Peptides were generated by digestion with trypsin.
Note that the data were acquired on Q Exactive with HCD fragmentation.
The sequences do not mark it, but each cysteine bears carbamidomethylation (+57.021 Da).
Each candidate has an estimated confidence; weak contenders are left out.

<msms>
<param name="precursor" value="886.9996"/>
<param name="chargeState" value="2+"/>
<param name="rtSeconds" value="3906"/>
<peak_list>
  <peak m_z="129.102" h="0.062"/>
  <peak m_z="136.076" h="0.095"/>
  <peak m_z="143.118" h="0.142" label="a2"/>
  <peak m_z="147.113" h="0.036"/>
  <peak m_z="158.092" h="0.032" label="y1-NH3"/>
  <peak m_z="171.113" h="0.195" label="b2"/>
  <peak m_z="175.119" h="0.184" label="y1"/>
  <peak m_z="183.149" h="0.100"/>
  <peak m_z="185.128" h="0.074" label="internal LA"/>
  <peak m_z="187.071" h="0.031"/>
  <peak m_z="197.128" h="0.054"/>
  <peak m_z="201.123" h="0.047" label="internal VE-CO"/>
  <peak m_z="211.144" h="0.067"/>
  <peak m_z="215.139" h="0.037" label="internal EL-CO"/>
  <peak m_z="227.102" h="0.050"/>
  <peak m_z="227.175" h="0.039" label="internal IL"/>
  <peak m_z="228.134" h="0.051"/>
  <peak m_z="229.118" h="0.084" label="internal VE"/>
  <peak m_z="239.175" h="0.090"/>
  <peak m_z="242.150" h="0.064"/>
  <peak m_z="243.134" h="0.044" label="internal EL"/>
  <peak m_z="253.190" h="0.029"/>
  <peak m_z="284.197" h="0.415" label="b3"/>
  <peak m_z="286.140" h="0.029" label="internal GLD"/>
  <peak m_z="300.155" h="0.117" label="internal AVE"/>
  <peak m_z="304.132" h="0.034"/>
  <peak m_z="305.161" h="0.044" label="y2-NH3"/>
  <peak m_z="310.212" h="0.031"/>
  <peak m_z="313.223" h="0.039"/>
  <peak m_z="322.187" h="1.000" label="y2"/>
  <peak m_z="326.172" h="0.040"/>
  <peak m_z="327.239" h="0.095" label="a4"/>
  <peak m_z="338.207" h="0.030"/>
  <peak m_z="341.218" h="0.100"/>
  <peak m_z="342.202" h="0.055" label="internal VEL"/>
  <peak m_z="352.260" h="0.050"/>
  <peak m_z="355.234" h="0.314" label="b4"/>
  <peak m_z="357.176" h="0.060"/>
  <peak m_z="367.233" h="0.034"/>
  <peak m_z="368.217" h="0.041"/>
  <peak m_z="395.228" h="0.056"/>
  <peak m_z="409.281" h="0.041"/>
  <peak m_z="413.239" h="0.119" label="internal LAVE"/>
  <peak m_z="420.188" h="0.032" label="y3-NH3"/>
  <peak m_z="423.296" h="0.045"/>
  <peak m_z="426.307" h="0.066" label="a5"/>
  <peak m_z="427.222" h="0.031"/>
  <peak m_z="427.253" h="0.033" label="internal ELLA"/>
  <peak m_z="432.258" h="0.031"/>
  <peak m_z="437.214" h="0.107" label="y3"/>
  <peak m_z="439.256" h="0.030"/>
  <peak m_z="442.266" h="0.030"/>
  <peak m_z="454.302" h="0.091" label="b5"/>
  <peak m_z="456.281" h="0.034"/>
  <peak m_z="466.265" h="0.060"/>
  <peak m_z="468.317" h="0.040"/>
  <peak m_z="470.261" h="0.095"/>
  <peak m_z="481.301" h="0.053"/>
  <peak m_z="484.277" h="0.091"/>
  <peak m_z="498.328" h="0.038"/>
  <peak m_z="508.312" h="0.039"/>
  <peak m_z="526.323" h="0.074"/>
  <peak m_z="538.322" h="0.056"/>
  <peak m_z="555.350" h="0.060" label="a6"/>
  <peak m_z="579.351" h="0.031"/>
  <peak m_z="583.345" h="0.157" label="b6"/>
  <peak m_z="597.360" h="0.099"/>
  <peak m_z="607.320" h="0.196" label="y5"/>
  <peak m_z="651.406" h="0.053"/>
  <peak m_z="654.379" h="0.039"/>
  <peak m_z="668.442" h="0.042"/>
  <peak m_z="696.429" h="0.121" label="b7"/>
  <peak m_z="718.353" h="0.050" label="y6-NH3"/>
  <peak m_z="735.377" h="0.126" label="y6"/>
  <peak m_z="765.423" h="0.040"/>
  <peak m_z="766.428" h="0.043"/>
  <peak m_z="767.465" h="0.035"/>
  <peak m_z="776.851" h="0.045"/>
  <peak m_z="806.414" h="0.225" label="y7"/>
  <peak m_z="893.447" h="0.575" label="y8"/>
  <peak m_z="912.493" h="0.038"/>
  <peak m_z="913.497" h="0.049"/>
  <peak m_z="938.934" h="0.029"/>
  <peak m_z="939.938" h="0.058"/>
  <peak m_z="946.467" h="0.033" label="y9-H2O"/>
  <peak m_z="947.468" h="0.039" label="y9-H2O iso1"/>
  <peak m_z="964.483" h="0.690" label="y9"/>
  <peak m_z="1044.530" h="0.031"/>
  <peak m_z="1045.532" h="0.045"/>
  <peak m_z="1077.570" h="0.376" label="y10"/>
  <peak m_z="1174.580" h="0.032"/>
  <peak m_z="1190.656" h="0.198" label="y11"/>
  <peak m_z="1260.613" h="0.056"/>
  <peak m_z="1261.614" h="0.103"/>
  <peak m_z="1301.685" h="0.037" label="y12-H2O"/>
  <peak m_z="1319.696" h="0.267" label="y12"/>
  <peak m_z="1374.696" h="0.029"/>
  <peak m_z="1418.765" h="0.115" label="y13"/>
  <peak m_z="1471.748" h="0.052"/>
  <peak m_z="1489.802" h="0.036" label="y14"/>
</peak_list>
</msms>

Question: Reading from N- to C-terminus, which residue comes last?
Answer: Arginine, i.e. R.

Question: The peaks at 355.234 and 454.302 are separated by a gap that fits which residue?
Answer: Difference 99.068, in line with valine (V) (residue mass 99.068).

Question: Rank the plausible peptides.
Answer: GILAVELLASAQGLDFR
Estimated probability: 99%